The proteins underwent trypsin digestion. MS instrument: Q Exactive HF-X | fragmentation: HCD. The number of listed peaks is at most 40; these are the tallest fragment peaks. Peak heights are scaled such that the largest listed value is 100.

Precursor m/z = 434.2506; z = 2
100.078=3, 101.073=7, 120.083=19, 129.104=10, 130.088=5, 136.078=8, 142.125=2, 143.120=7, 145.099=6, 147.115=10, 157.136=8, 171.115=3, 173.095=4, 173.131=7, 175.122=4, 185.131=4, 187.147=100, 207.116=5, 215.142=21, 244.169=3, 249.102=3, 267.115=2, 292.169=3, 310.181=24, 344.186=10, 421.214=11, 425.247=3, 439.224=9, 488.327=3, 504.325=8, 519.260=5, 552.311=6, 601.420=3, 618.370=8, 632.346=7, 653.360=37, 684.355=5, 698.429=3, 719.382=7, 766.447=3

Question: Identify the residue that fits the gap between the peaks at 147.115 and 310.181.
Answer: They sit 163.066 apart, and that matches tyrosine (Y) (residue mass 163.063).

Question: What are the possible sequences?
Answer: TLTIEYK [0.99]

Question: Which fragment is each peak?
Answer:
147.115,y1
310.181,y2
439.224,y3
552.311,y4
653.360,y5
766.447,y6
215.142,b2
129.104,y1-H2O
130.088,y1-NH3
292.169,y2-H2O
421.214,y3-H2O
187.147,a2
425.247,parent-H2O^2
344.186,internal-TIE
136.078,immonium Y

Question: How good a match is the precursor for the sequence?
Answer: The calculated m/z equals 434.2447; accordingly, the error equals +13.5 ppm.

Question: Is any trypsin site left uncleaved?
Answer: There are none.